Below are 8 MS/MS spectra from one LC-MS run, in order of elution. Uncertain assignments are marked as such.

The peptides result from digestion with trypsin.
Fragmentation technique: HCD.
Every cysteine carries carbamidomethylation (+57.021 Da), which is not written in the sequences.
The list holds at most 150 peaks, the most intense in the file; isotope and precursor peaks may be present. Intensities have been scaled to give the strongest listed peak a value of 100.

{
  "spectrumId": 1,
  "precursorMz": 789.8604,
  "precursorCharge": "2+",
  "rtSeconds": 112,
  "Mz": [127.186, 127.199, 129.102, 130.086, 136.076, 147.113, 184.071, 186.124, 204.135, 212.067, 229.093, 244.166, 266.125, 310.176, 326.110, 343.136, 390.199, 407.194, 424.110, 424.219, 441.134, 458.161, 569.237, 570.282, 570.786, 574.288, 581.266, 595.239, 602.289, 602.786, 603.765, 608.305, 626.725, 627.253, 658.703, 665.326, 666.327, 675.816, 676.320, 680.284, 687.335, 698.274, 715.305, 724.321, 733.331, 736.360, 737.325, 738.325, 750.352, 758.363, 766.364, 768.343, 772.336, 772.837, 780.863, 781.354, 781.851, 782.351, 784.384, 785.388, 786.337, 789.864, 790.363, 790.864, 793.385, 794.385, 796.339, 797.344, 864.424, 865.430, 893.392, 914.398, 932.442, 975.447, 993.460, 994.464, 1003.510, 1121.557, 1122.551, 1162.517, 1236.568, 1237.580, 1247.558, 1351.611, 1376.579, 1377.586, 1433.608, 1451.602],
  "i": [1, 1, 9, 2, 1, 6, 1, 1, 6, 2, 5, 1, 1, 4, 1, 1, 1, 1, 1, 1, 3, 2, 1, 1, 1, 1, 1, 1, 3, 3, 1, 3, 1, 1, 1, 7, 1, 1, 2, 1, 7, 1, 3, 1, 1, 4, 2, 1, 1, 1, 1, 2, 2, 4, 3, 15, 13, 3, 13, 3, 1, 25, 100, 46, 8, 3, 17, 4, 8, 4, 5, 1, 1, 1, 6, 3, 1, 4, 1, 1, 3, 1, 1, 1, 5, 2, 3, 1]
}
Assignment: NNNDKEAGAGPSNYK - 0.99
Calculated monoisotopic mass: 1577.7070 Da
Explained intensity: 38%
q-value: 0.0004
Fragment annotation: y(1)-18 = 129.102; y(1)-17 = 130.086; immonium Y = 136.076; y(1) = 147.113; b(2)-17 = 212.067; b(2) = 229.093; y(2) = 310.176; b(3)-17 = 326.110; b(3) = 343.136; y(3)-17 = 407.194; y(3) = 424.219; b(4)-17 = 441.134; b(4) = 458.161; b(5)-17 = 569.237; y(5) = 608.305; y(6) = 665.326; y(6) isotope = 666.327; y(13)^2+ = 675.816; b(6)-17 = 698.274; b(6) = 715.305; y(14)-17^2+ = 724.321; y(7) = 736.360; p-18^2+ = 780.863; p-17^2+ = 781.354; p-17^2+ isotope = 781.851; p-17^2+ 2nd isotope = 782.351; b(7) = 786.337; p^2+ = 789.864; y(8) = 793.385; y(8) isotope = 794.385; y(9) = 864.424; y(9) isotope = 865.430; b(9) = 914.398; y(10)-18 = 975.447; y(10) = 993.460; y(10) isotope = 994.464; y(11) = 1121.557; y(11) isotope = 1122.551

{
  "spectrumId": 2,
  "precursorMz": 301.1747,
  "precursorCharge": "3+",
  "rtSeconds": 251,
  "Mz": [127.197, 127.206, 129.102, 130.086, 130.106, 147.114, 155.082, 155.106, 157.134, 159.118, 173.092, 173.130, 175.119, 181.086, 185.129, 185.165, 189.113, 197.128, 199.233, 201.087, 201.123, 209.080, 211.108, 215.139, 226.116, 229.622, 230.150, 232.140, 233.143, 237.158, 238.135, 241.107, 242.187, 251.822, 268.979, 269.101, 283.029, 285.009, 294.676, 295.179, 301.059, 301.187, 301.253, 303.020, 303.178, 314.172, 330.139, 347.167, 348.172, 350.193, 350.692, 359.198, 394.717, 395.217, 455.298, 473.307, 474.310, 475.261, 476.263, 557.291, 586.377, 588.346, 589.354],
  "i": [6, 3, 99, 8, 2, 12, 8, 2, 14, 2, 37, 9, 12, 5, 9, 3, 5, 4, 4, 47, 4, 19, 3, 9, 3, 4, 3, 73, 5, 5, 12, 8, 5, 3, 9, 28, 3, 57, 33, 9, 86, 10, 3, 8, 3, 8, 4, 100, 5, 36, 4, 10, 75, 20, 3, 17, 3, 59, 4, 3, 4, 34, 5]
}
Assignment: IAEIKN[+0.9840]GR - 0.60; else LAELKN[+0.9840]GR - 0.35
Fragment annotation for the first candidate: a(2) = 157.134; int. AE-28 = 173.092; y(1) = 175.119; b(2) = 185.129; int. AE = 201.087; y(4)-17^2+ = 229.622; y(2) = 232.140; y(2) isotope = 233.143; y(4)^2+ = 238.135; int. IK = 242.187; y(5)^2+ = 294.676; y(5)^2+ isotope = 295.179; b(3) = 314.172; y(3)-17 = 330.139; y(3) = 347.167; y(3) isotope = 348.172; y(6)-18^2+ = 350.193; y(6)-18^2+ isotope = 350.692; y(6)^2+ = 359.198; y(7)^2+ = 394.717; y(7)^2+ isotope = 395.217; y(4) = 475.261; y(4) isotope = 476.263; y(5) = 588.346; y(5) isotope = 589.354

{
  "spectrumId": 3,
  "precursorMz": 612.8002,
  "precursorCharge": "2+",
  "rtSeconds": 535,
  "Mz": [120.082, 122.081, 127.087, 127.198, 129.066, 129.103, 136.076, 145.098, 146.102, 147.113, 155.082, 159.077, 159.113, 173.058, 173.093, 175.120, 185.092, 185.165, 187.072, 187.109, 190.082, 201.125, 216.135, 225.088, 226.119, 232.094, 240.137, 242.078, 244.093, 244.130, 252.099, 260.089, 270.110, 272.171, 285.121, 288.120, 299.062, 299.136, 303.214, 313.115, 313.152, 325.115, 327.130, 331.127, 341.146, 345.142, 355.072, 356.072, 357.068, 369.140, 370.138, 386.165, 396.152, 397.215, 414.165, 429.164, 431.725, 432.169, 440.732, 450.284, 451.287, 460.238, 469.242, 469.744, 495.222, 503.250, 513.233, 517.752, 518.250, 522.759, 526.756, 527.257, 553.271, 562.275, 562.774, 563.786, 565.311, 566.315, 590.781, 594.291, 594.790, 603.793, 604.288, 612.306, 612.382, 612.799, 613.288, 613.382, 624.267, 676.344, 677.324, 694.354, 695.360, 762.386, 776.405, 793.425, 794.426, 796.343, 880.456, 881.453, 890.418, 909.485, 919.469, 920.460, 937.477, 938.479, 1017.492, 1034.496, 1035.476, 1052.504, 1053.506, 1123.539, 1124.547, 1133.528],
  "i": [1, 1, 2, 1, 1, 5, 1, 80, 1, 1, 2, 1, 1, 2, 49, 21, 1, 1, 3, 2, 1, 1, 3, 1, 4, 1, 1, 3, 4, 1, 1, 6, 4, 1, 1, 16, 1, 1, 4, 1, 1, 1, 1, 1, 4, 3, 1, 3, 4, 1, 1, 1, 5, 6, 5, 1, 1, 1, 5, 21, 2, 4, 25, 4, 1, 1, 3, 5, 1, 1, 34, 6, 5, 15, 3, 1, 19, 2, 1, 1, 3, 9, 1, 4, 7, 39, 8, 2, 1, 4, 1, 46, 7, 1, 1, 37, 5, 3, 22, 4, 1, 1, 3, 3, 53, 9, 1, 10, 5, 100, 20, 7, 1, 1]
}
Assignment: TADGSVEDFKR - 0.99
Calculated monoisotopic mass: 1223.5782 Da
Explained intensity: 89%
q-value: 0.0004
Fragment annotation: immonium F = 120.082; a(2) = 145.098; a(2) isotope = 146.102; b(2)-18 = 155.082; int. AD-28 = 159.077; int. SV-28 = 159.113; int. DG = 173.058; b(2) = 173.093; y(1) = 175.120; int. AD = 187.072; int. SV = 187.109; int. GSV-18 = 226.119; int. DGS-18 = 242.078; int. ADG = 244.093; int. GSV = 244.130; int. DGS = 260.089; b(3)-18 = 270.110; b(3) = 288.120; y(2) = 303.214; b(4)-18 = 327.130; int. ADGS = 331.127; b(4) = 345.142; y(6)^2+ = 397.215; b(5)-18 = 414.165; y(7)-18^2+ = 431.725; b(5) = 432.169; y(7)^2+ = 440.732; y(3) = 450.284; y(3) isotope = 451.287; y(8)-18^2+ = 460.238; y(8)^2+ = 469.242; y(8)^2+ isotope = 469.744; b(6)-18 = 513.233; y(9)-18^2+ = 517.752; y(9)-18^2+ isotope = 518.250; y(9)^2+ = 526.756; y(9)^2+ isotope = 527.257; y(10)-18^2+ = 553.271; y(10)^2+ = 562.275; y(10)^2+ isotope = 562.774; y(4) = 565.311; y(4) isotope = 566.315; p-18^2+ = 603.793; p^2+ = 612.799; y(5)-18 = 676.344; y(5)-17 = 677.324; y(5) = 694.354; y(5) isotope = 695.360; y(6) = 793.425; y(6) isotope = 794.426; y(7) = 880.456; y(7) isotope = 881.453; y(8)-18 = 919.469; y(8) = 937.477; y(8) isotope = 938.479; y(9)-18 = 1034.496; y(9)-17 = 1035.476; y(9) = 1052.504; y(9) isotope = 1053.506; y(10) = 1123.539; y(10) isotope = 1124.547

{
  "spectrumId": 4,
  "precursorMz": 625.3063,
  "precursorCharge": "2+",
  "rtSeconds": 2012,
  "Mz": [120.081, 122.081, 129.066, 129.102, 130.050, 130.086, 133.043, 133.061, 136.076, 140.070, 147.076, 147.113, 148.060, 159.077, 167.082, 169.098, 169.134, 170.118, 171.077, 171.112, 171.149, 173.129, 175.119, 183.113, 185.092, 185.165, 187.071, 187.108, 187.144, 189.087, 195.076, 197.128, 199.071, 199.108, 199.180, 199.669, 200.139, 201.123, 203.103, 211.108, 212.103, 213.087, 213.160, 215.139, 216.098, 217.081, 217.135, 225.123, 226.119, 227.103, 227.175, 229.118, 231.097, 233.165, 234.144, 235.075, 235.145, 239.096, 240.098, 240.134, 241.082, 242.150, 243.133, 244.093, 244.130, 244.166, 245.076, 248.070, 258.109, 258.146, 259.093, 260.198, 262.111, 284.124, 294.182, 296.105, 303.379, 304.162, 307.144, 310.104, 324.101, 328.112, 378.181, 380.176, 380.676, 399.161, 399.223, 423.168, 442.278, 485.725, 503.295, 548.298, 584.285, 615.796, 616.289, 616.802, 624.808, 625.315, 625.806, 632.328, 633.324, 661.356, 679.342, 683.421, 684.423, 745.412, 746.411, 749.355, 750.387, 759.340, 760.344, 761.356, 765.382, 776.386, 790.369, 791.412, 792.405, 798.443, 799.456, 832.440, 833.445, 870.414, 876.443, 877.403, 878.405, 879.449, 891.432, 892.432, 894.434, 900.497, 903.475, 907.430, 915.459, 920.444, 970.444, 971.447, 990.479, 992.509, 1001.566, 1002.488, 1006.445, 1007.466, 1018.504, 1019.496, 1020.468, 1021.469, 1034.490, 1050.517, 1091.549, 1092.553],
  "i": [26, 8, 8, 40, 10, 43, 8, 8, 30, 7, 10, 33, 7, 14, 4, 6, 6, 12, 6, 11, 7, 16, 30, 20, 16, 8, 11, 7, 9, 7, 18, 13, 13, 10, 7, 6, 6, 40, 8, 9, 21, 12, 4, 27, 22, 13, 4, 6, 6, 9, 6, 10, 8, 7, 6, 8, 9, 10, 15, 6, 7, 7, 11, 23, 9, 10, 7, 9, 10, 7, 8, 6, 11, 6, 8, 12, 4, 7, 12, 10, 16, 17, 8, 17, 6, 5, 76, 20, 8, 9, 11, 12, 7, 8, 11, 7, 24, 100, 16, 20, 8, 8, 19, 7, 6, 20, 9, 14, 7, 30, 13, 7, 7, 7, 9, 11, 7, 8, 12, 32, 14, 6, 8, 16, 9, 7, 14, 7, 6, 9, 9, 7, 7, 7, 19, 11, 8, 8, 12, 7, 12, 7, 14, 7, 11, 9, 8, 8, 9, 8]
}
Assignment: ETDASLEDQLK as its M+1 isotope - 0.99
Calculated monoisotopic mass: 1247.5881 Da
Explained intensity: 16%
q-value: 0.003
Protein: peptidylprolyl isomerase (FKBP3, A0A2B4RSH9)
Fragment annotation: y(1)-18 = 129.102; y(1)-17 = 130.086; y(1) = 147.113; a(2) = 203.103; b(2)-18 = 213.087; b(2) = 231.097; y(2) = 260.198; b(3)-18 = 328.112; p-18^2+ = 615.796; p-17^2+ = 616.289; y(5) = 632.328; y(6) = 745.412; y(6) isotope = 746.411; y(7) = 832.440; y(7) isotope = 833.445; y(8) = 903.475; y(9) = 1018.504

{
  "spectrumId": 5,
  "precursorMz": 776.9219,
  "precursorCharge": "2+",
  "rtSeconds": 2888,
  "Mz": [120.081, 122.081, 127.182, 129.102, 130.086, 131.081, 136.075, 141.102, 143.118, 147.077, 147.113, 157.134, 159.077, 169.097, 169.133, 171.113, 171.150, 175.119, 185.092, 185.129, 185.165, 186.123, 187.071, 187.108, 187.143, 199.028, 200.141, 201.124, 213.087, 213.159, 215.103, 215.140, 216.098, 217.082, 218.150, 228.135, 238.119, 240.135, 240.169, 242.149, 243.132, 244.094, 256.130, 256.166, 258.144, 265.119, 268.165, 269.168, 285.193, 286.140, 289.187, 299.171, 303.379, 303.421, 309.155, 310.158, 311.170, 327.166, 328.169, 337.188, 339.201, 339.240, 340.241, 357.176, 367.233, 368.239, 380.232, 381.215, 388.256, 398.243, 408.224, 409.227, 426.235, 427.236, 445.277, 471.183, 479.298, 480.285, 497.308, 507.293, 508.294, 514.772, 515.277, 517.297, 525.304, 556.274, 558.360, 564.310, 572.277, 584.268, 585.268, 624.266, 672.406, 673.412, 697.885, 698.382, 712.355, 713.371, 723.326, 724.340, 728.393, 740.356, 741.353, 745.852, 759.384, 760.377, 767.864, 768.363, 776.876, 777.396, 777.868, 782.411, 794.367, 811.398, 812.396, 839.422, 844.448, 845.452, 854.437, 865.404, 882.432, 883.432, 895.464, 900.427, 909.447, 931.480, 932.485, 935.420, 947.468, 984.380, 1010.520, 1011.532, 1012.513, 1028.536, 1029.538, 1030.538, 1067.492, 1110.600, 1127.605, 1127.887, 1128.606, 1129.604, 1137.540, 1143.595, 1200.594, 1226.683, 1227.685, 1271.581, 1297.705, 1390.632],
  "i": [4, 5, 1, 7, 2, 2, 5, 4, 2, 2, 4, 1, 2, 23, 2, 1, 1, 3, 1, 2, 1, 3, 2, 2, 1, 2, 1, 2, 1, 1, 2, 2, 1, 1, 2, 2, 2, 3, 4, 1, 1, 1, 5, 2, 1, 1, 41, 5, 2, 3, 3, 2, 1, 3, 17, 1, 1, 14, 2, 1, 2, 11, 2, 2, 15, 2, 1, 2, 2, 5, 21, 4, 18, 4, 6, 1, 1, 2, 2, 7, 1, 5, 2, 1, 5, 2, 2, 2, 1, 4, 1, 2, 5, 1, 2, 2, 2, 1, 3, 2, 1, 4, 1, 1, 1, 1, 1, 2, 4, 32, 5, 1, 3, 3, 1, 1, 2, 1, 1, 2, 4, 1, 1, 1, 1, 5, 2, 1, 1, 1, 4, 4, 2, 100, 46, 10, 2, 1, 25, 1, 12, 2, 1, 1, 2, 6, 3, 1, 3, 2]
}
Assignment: SAPAVVPSGDNIGVAAK - 0.99
Calculated monoisotopic mass: 1551.8257 Da
Explained intensity: 73%
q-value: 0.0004
Fragment annotation: y(1)-18 = 129.102; y(1)-17 = 130.086; a(2) = 131.081; int. AP-28 = 141.102; int. AV-28 = 143.118; y(1) = 147.113; b(2) = 159.077; int. AP = 169.097; int. AV = 171.113; int. PS = 185.092; y(2)-18 = 200.141; y(2)-17 = 201.124; y(2) = 218.150; a(3) = 228.135; b(3)-18 = 238.119; int. APA = 240.135; int. VAA = 242.149; b(3) = 256.130; int. PAV = 268.165; int. PAV isotope = 269.168; y(3) = 289.187; a(4) = 299.171; b(4)-18 = 309.155; b(4)-18 isotope = 310.158; b(4) = 327.166; b(4) isotope = 328.169; int. APAV = 339.201; int. PAVV = 367.233; int. PAVV isotope = 368.239; y(4) = 388.256; a(5) = 398.243; b(5)-18 = 408.224; b(5)-18 isotope = 409.227; b(5) = 426.235; b(5) isotope = 427.236; y(5) = 445.277; int. PSGDN = 471.183; a(6) = 497.308; b(6)-18 = 507.293; b(6)-18 isotope = 508.294; y(11)^2+ = 514.772; y(11)^2+ isotope = 515.277; b(6) = 525.304; y(6) = 558.360; y(12)^2+ = 564.310; int. PSGDNI = 584.268; int. PSGDNI isotope = 585.268; y(7) = 672.406; y(7) isotope = 673.412; y(15)^2+ = 697.885; y(15)^2+ isotope = 698.382; y(9) = 844.448; y(9) isotope = 845.452; y(10) = 931.480; y(10) isotope = 932.485; y(11)-18 = 1010.520; y(11)-18 isotope = 1011.532; y(11) = 1028.536; y(11) isotope = 1029.538; y(11) 2nd isotope = 1030.538; y(12) = 1127.605; y(12) isotope = 1128.606; y(12) 2nd isotope = 1129.604; y(13) = 1226.683; y(13) isotope = 1227.685; y(14) = 1297.705

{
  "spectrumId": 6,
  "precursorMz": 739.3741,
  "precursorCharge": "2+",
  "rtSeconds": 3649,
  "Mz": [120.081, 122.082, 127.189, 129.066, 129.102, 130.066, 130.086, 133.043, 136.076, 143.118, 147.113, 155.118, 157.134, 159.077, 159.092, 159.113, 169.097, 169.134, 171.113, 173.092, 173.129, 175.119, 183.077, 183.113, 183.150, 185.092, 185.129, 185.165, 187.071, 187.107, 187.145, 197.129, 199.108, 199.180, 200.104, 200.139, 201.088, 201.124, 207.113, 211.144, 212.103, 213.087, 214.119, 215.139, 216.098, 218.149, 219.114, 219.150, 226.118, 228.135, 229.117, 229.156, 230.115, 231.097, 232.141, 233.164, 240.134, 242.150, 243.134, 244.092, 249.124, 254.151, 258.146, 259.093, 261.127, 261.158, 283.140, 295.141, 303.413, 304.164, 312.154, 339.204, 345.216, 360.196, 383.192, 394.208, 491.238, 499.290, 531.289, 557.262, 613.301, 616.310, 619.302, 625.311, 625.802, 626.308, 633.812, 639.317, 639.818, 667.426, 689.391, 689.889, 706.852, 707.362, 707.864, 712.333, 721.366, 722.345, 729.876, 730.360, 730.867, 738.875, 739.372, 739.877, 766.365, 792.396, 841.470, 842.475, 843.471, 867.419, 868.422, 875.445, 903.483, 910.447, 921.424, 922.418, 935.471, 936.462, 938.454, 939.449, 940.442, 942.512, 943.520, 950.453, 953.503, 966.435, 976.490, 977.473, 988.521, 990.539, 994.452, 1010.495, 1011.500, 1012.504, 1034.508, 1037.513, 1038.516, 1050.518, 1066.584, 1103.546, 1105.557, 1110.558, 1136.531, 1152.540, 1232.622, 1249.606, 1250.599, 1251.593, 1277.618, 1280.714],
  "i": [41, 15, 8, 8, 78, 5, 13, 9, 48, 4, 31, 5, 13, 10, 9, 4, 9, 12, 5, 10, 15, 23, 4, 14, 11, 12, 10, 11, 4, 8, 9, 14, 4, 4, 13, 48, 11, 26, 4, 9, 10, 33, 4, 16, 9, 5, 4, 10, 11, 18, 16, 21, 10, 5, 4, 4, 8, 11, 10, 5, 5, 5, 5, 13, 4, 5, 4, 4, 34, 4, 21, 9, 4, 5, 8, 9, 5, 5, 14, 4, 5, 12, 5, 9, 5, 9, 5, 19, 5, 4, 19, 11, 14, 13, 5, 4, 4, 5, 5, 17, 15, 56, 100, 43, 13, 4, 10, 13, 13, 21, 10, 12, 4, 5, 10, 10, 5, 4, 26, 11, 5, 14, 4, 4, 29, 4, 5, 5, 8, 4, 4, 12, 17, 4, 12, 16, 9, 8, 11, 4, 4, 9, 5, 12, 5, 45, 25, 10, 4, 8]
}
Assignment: NIPDVATFQMNAR as its M+1 isotope - 0.99
Calculated monoisotopic mass: 1475.7191 Da
Explained intensity: 24%
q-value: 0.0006
Protein: 3-mercaptopyruvate sulfurtransferase (MPST, A0A2B4S1Z3)
Fragment annotation: immonium F = 120.081; y(1) = 175.119; a(2) = 200.139; b(2) = 228.135; int. PDV = 312.154; y(3) = 360.196; int. PDVA = 383.192; y(4) = 491.238; y(11)-18^2+ = 616.310; y(5) = 619.302; y(11)^2+ = 625.311; p-18^2+ = 729.876; p-17^2+ = 730.360; p-17^2+ isotope = 730.867; y(6) = 766.365; y(7) = 867.419; y(7) isotope = 868.422; y(8)-17 = 921.424; y(8) = 938.454; y(8) isotope = 939.449; y(9) = 1037.513; y(9) isotope = 1038.516; y(10) = 1152.540; y(11) = 1249.606; y(11) isotope = 1250.599; y(11) 2nd isotope = 1251.593

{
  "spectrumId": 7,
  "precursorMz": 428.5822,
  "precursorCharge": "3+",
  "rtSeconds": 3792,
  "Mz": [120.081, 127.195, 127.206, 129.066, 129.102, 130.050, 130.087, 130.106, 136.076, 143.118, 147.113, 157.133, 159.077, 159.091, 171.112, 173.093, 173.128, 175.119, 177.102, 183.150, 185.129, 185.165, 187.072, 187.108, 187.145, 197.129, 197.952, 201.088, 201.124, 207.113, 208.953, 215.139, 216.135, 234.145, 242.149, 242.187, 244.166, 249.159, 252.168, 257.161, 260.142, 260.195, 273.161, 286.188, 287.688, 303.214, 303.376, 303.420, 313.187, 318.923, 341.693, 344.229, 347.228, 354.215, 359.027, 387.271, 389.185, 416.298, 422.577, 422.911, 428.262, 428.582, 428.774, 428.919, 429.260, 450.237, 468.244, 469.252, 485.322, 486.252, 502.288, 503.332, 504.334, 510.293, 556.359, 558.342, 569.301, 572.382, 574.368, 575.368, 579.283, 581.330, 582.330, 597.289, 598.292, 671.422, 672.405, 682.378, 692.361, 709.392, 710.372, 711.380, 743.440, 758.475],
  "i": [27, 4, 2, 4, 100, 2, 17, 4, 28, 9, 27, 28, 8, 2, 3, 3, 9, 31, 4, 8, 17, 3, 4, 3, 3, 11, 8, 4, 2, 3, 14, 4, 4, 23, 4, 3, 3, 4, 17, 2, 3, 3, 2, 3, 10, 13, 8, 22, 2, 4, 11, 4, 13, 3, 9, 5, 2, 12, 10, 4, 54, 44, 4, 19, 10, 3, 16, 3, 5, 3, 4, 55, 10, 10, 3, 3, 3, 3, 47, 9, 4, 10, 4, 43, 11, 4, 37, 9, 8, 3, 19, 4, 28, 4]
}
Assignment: Q[-17.0265]LKDEIASLKR - 0.70
Fragment annotation: y(1) = 175.119; a(2) = 197.129; b(2)-18 = 207.113; y(4)^2+ = 252.168; y(2)-17 = 286.188; y(5)^2+ = 287.688; y(2) = 303.214; y(6)^2+ = 344.229; y(3) = 416.298; p-18^3+ = 422.577; p-18^3+ isotope = 422.911; p^3+ = 428.582; p^3+ isotope = 428.919; b(4)-18 = 450.237; b(4) = 468.244; b(4) isotope = 469.252; y(4)-18 = 485.322; y(4) = 503.332; y(4) isotope = 504.334; y(5)-18 = 556.359; y(5) = 574.368; y(5) isotope = 575.368; b(5)-18 = 579.283; b(5) = 597.289; b(5) isotope = 598.292; a(6) = 682.378; b(6)-18 = 692.361; b(6) = 710.372; b(6) isotope = 711.380

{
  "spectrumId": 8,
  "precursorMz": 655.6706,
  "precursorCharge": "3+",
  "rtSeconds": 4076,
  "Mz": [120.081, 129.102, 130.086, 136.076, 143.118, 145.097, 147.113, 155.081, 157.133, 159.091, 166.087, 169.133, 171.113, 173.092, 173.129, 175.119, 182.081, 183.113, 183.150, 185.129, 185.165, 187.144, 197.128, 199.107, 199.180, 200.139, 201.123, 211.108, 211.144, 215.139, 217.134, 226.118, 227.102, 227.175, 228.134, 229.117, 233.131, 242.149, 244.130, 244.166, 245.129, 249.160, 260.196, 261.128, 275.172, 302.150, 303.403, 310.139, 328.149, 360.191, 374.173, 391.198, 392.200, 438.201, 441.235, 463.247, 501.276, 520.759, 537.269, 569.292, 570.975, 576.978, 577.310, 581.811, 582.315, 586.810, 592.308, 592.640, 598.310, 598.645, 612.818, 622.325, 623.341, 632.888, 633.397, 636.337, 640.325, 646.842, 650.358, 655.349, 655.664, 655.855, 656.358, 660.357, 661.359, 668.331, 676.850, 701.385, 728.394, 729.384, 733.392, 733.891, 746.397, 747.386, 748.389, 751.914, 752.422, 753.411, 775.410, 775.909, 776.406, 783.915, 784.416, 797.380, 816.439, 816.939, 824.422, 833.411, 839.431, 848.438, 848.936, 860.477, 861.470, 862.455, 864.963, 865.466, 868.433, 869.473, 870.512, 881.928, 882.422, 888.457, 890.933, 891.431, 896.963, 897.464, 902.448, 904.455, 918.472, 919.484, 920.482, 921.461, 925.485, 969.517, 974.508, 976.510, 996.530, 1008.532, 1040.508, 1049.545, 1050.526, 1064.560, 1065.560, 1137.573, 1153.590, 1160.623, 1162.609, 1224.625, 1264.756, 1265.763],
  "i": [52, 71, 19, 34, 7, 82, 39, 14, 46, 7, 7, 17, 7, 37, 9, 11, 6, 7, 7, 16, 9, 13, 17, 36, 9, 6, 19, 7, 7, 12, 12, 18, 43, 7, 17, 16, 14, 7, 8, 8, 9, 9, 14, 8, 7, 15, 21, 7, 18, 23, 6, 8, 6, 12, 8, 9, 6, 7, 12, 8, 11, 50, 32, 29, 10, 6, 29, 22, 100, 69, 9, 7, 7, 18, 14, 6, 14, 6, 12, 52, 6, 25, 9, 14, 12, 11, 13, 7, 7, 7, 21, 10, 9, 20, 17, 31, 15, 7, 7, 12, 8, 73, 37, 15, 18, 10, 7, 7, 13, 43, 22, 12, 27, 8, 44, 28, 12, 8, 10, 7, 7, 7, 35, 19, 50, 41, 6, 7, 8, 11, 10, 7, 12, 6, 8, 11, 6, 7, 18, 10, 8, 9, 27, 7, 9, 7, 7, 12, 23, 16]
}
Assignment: TAPETLQAIDKM[+15.9949]IVM[+31.9898]GAK - 0.90
Calculated monoisotopic mass: 1963.9958 Da
Explained intensity: 45%
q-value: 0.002
Fragment annotation: y(1)-18 = 129.102; y(1)-17 = 130.086; a(2) = 145.097; y(1) = 147.113; b(2)-18 = 155.081; b(2) = 173.092; y(2)-18 = 200.139; y(2)-17 = 201.123; a(3) = 242.149; y(3) = 275.172; int. PET-18 = 310.139; int. PET = 328.149; y(4) = 438.201; int. PETL = 441.235; y(8)^2+ = 463.247; y(9)^2+ = 520.759; y(5) = 537.269; int. PETLQ = 569.292; y(16)^3+ = 598.310; y(16)^3+ isotope = 598.645; y(11)^2+ = 612.818; int. PETLQA = 640.325; y(6) = 650.358; y(12)-17^2+ = 668.331; y(12)^2+ = 676.850; y(13)^2+ = 733.392; y(13)^2+ isotope = 733.891; y(14)-64^2+ = 751.914; y(14)-64^2+ isotope = 752.422; y(14)-17^2+ = 775.410; y(14)-17^2+ isotope = 775.909; y(14)-17^2+ 2nd isotope = 776.406; y(14)^2+ = 783.915; y(14)^2+ isotope = 784.416; y(7) = 797.380; y(15)-64^2+ = 816.439; y(15)-64^2+ isotope = 816.939; y(15)-18^2+ = 839.431; y(15)^2+ = 848.438; y(15)^2+ isotope = 848.936; y(16)-64^2+ = 864.963; y(16)-64^2+ isotope = 865.466; y(16)-17^2+ = 888.457; y(16)^2+ = 896.963; y(16)^2+ isotope = 897.464; b(9) = 925.485; y(9)-64 = 976.510; y(10) = 1153.590; y(11) = 1224.625